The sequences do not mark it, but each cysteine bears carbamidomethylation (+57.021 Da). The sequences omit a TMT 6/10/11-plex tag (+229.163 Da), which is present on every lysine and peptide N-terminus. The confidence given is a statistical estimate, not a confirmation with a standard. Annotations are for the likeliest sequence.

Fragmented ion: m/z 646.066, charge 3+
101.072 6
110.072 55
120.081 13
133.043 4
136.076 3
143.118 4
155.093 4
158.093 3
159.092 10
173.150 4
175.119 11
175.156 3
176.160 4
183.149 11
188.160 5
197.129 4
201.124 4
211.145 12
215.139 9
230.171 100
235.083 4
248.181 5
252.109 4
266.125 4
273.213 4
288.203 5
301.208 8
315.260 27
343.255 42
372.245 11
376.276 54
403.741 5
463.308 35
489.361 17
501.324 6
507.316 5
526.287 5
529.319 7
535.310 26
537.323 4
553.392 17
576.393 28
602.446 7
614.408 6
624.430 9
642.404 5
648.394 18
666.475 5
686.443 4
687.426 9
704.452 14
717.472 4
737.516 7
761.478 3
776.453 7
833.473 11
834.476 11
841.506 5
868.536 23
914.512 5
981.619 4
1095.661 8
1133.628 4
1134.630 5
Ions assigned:
101.072	immonium Q
110.072	immonium H
183.149	int. PL-CO
201.124	int. LS
211.145	int. PL
230.171	tag ion
252.109	int. NH
266.125	int. HQ
315.260	a1
343.255	b1
376.276	y1
463.308	y2
526.287	int. PLLSD
553.392	b3
576.393	y3
666.475	b4
686.443	y4-H2O
687.426	y4-NH3
704.452	y4
841.506	y5
868.536	b6
981.619	b7
1095.661	b8
Sequences that fit: {"IPLLSDLNHQISK": "90%"}
Bonds covered: 10 of 12
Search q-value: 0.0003
From protein: Peroxiredoxin-4 (Prdx4, O08807)
Protein positions: 177-189
Taxon: Mus musculus
Observed mass: 1935.176 Da
Probable co-eluting peptide: AAYLQGLNSADLLK (3+), giving b2 372.245, y2 489.361, b3 535.310, y3 602.446, b4 648.394, y4 717.472, b5 776.453, b6 833.473

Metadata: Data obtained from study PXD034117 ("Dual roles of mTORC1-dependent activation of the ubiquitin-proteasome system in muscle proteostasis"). The sample is from Mus musculus. Sample conditions: material: skeletal muscle. Proteins were proteolysed with trypsin. These spectra were measured on Q Exactive HF.